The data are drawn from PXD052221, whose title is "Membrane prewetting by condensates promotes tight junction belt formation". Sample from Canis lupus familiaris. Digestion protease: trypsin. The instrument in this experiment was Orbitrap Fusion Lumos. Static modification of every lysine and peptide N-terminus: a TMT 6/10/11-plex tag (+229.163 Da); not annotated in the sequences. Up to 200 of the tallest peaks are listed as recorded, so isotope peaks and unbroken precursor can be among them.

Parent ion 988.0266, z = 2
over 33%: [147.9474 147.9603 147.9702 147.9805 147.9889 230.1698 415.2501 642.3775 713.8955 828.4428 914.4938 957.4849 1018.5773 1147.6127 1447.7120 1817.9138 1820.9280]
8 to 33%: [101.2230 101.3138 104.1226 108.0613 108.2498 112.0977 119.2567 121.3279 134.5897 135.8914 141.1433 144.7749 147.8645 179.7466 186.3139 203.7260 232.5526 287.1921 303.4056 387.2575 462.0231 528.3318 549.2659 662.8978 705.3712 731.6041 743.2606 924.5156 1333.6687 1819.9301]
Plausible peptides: {"GQLNADEISLRPAQSF": "near certain"}
Calculated mass: 1974.0373 Da
Precursor error: +0.7 ppm
Explained intensity: 43%
Bonds covered: 8 of 15
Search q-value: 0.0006
Neutral mass: 1974.039 Da
Peaks accounted for: y5 549.2659; y6 705.3712; y9 1018.5773; y10 1147.6127; y12 1333.6687; y13 1447.7120; b1 287.1921; b2 415.2501; b3 528.3318; b4 642.3775; b6 828.4428; b7 957.4849; b11++ 713.8955; a2 387.2575; cleaved tag 230.1698